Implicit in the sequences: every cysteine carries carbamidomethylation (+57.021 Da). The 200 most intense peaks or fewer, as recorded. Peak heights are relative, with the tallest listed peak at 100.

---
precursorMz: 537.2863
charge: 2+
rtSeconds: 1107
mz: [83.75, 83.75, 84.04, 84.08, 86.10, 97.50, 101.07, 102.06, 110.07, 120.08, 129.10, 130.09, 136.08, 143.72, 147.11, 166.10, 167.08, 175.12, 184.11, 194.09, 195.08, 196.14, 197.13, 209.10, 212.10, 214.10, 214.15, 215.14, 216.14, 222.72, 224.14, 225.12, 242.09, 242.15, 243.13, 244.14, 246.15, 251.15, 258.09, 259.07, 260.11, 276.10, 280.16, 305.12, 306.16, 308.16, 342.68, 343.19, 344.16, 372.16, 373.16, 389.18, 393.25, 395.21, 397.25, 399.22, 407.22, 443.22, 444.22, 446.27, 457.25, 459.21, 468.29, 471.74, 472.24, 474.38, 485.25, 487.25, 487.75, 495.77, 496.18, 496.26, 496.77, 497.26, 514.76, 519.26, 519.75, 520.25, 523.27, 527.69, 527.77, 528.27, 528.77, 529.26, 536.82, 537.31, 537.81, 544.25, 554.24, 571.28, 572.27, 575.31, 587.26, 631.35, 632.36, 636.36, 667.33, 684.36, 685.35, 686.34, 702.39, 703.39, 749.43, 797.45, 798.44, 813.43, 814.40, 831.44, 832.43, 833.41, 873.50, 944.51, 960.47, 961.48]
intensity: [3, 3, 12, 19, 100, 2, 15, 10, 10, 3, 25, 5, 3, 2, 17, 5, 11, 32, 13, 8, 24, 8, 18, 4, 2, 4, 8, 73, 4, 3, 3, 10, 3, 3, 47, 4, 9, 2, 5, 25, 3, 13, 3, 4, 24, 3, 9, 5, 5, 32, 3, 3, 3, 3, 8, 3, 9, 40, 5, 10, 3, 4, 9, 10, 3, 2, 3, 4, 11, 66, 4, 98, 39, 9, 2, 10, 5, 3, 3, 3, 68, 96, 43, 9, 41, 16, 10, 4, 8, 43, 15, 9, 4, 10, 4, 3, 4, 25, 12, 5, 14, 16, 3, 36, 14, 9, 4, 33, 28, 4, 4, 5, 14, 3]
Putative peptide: LEEAYAHIK (confidence 0.99)
Modified residues: none
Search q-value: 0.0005
Order not shown by the fragments: H7-I8
Interpreted peaks: 84.04 imm(E-18); 84.08 imm(K-17); 86.10 imm(L/I); 102.06 imm(E); 110.07 imm(H); 129.10 y1-18; 130.09 y1-17; 136.08 imm(Y); 147.11 y1; 215.14 a2; 216.14 a2 isotope; 225.12 b2-18; 243.13 b2; 244.14 b2 isotope; 397.25 y3; 407.22 y7-18^2; 443.22 b4; 444.22 b4 isotope; 468.29 y4; 471.74 y8-18^2; 472.24 y8-18^2 isotope; 485.25 internal YAHI; 631.35 y5; 632.36 y5 isotope; 702.39 y6; 813.43 y7-18; 814.40 y7-17; 831.44 y7; 960.47 y8; 961.48 y8 isotope
Likely interfering peptide: QM[Oxidation]LLQHMR [z=2] - 175.12 y1; 276.10 b2; 306.16 y2; 389.18 b3; 571.28 y4; 684.36 y5; 797.45 y6

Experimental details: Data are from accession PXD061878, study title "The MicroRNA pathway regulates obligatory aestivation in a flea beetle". Sample species: Psylliodes chrysocephalus. The sample: material: whole body, adult females (pool of 4). Proteins were proteolysed with trypsin. The measurements used Q Exactive as the mass spectrometer and HCD for fragmentation.